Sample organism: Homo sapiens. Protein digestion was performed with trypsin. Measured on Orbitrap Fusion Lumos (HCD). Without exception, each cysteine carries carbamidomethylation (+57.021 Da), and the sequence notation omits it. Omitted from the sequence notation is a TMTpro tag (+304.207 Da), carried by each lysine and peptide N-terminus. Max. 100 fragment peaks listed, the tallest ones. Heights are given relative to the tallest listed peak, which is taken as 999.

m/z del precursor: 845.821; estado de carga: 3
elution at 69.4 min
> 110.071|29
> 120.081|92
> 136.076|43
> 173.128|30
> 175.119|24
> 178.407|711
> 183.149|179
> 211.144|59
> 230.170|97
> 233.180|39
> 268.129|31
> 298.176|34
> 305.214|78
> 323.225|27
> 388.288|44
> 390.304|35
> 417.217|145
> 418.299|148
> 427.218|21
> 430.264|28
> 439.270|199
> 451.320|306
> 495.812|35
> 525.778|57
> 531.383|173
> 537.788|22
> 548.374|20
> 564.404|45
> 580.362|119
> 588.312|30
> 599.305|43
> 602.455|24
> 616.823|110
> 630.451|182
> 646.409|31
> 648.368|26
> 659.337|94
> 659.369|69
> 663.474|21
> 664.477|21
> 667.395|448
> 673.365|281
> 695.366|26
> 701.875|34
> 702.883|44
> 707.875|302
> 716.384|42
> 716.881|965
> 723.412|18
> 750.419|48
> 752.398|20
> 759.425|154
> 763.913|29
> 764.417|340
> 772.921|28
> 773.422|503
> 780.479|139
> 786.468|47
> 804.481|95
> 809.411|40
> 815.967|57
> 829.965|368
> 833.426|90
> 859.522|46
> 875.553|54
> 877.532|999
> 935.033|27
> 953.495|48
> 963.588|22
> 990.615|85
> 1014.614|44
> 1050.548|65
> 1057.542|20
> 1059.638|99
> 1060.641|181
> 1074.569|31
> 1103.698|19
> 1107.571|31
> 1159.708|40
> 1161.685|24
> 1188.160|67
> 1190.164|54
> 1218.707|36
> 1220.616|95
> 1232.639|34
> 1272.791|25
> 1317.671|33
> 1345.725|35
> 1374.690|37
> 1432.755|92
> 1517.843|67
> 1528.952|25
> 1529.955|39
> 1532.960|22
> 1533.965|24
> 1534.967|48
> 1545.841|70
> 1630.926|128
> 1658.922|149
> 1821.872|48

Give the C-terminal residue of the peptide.
K, lysine.

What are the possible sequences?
{"CRPDQLTGLSLLPLSEK": "99%"}

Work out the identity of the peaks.
int LP-CO 183.149, int LP 211.144, int PLS 298.176, intact tag 305.214, b4(2+) 417.217, int PLSE 427.218, y5-H2O(2+) 430.264, y5(2+) 439.270, y1 451.320, y6(2+) 495.812, b6(2+) 537.788, y2 580.362, b7(2+) 588.312, b8(2+) 616.823, y3 667.395, b9(2+) 673.365, b10-H2O(2+) 707.875, b10(2+) 716.881, b11-H2O(2+) 764.417, b11(2+) 773.422, y4 780.479, b12(2+) 829.965, b4 833.426, y5-H2O 859.522, y5 877.532, b14(2+) 935.033, y6 990.615, b6-NH3 1057.542, b6 1074.569, y7 1103.698, b8 1232.639, b9 1345.725, b10 1432.755, a11 1517.843, b11 1545.841, a12 1630.926, b12 1658.922

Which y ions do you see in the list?
y1, y2, y3, y4, y5, y6 and y7.

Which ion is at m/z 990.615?
m/z 990.615 corresponds to y6, i.e. the last 6 residues (LPLSEK), charge 1+.

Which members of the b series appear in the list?
b4, b6, b7, b8, b9, b10, b11, b12 and b14.

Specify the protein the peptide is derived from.
Plectin (PLEC, Q15149), residues 3336 to 3352.